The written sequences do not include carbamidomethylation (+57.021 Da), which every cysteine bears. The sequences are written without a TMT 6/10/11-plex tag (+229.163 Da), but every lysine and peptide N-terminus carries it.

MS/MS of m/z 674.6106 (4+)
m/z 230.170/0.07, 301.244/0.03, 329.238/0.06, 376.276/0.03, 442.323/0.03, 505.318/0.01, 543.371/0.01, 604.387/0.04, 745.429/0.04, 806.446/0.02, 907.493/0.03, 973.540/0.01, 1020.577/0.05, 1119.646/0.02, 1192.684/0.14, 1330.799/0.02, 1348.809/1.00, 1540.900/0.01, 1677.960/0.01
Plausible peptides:
1) ESLCDSPHQNLSRPLLENK [0.60]
Precursor neutral mass: 2694.413 Da
Explained peaks: 230.170 (tag ion); 376.276 (y1); 1540.900 (y11); 1677.960 (y12)

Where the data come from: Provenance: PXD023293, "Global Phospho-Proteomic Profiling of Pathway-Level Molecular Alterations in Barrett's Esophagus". The biological source of the sample is Homo sapiens. Sample details: material: esophageal biopsy; multiplexed: Barrett's esophagus, paired adjacent normal and non-Barrett's control biopsies. The protease used was trypsin. For these measurements the instrument was Q Exactive HF-X. The peak lists were processed by MaxQuant, which moves fragments of known charge to their 1+ m/z.